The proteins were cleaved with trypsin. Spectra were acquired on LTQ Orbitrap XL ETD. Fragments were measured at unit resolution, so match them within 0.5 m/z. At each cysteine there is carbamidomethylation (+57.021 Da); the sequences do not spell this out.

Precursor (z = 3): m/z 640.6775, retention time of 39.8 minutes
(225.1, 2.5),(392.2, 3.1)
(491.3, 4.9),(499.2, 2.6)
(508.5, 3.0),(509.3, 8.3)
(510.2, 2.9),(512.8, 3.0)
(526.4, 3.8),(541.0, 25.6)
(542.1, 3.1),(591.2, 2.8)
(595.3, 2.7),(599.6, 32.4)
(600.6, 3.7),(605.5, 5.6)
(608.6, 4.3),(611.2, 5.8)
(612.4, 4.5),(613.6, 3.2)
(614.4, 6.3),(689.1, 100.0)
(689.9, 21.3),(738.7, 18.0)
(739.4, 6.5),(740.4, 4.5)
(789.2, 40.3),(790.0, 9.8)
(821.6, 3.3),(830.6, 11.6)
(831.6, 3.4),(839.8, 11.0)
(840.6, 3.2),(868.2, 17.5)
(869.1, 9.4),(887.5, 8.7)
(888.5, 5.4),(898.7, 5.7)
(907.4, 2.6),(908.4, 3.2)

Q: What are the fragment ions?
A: 512.8 is y9^2, 689.1 is y13^2, 738.7 is y14^2, 789.2 is y15^2, 839.8 is y16^2, 868.2 is y17^2, 830.6 is y16-H2O^2, 225.1 is b3-H2O, 887.5 is y8 or b18^2

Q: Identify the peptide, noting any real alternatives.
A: ANGTTVPVGVHPSNVEITK
Posterior probability: 99%

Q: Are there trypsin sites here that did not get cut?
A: Missed sites: 0.

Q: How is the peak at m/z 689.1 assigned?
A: m/z 689.1, ion y13^2, the last 13 residues (PVGVHPSNVEITK), charge 2+.